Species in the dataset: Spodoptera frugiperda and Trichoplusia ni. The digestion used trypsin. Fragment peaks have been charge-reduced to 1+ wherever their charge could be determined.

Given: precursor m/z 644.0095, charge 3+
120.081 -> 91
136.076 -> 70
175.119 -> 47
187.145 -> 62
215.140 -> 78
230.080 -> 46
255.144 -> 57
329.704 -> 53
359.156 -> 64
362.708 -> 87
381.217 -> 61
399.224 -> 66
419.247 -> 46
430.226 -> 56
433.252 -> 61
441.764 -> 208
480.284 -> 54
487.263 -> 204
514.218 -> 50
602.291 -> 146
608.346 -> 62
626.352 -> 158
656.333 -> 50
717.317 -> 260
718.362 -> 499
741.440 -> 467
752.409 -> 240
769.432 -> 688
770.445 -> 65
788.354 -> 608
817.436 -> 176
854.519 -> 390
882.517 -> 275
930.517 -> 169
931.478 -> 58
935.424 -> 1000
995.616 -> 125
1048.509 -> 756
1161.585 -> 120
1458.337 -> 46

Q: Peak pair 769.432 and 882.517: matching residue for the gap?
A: Between the peaks lies a gap of 113.085, matching leucine or isoleucine (L/I), for which the residue mass is 113.084.

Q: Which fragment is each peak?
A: F immonium = 120.08; y1 = 175.12; y2-NH3 = 255.14; b7-NH3^2 = 433.25; b7^2 = 441.76; y4 = 487.26; y5 = 602.29; y6 = 717.32; a6 = 741.44; b6-NH3 = 752.41; b6 = 769.43; y7 = 788.35; a7 = 854.52; b7 = 882.52; y8 = 935.42; y9 = 1048.51; y10 = 1161.59

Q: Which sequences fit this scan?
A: KRENQLIIFADDTNPR
Confidence: confident, 99%
Next best: none close

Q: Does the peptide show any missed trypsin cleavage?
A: 2, on the C-terminal side of K1 and R2.

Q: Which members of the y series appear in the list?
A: y1, y4, y5, y6, y7, y8, y9 and y10.

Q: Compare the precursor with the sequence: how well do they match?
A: Theory gives m/z 644.0096; the error is then -0.1 ppm.

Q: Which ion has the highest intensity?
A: Peak at m/z 935.424, assigned y8: the last 8 residues (FADDTNPR), charge 1+.